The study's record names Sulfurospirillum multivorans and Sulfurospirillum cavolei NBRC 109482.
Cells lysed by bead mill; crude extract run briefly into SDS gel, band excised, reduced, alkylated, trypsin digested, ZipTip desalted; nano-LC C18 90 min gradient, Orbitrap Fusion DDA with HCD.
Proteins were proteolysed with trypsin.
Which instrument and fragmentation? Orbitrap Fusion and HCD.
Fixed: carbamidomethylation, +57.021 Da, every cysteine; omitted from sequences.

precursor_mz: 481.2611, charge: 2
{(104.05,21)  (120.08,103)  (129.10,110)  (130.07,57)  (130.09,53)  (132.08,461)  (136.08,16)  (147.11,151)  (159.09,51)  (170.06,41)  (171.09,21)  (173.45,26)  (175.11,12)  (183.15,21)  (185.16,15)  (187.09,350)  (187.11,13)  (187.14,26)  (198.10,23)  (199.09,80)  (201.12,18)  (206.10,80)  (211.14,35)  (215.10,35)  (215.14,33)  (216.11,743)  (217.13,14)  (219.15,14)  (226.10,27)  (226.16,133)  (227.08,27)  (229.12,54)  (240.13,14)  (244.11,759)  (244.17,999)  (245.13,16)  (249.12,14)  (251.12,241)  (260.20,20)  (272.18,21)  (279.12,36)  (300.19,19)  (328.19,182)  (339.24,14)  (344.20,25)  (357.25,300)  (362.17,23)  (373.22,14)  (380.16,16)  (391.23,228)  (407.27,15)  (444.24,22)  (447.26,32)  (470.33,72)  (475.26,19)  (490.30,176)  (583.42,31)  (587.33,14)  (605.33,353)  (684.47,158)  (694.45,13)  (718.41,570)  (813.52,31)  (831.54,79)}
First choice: GWIDVFPK [high, 99%]
Molecular formula: C48H68N10O11
Mass error: +0.8 ppm
Intensity explained: 66%
Bonds covered: 6 of 7
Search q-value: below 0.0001
Source protein: Oligoendopeptidase F (SMUL_2275, A0AA86APZ7)
Protein positions: 323-330
Order not fixed by the main ion series: G1-W2
Peak annotations:
{(104.05,21)[none]  (120.08,103)[immonium F]  (129.10,110)[y1-18]  (130.07,57)[none]  (130.09,53)[y1-17]  (132.08,461)[none]  (136.08,16)[none]  (147.11,151)[y1]  (159.09,51)[immonium W]  (170.06,41)[none]  (171.09,21)[none]  (173.45,26)[none]  (175.11,12)[none]  (183.15,21)[none]  (185.16,15)[none]  (187.09,350)[none]  (187.11,13)[int. DV-28]  (187.14,26)[none]  (198.10,23)[none]  (199.09,80)[none]  (201.12,18)[int. ID-28]  (206.10,80)[none]  (211.14,35)[none]  (215.10,35)[int. DV]  (215.14,33)[none]  (216.11,743)[a2]  (217.13,14)[int. FP-28]  (219.15,14)[none]  (226.10,27)[b2-18]  (226.16,133)[y2-18]  (227.08,27)[none]  (229.12,54)[int. ID]  (240.13,14)[none]  (244.11,759)[b2]  (244.17,999)[y2]  (245.13,16)[int. FP]  (249.12,14)[none]  (251.12,241)[none]  (260.20,20)[none]  (272.18,21)[none]  (279.12,36)[none]  (300.19,19)[none]  (328.19,182)[int. IDV]  (339.24,14)[none]  (344.20,25)[int. VFP]  (357.25,300)[none]  (362.17,23)[int. DVF]  (373.22,14)[y3-18]  (380.16,16)[none]  (391.23,228)[y3]  (407.27,15)[none]  (444.24,22)[y7-17^2]  (447.26,32)[none]  (470.33,72)[none]  (475.26,19)[int. IDVF]  (490.30,176)[y4]  (583.42,31)[none]  (587.33,14)[none]  (605.33,353)[y5]  (684.47,158)[none]  (694.45,13)[none]  (718.41,570)[y6]  (813.52,31)[none]  (831.54,79)[none]}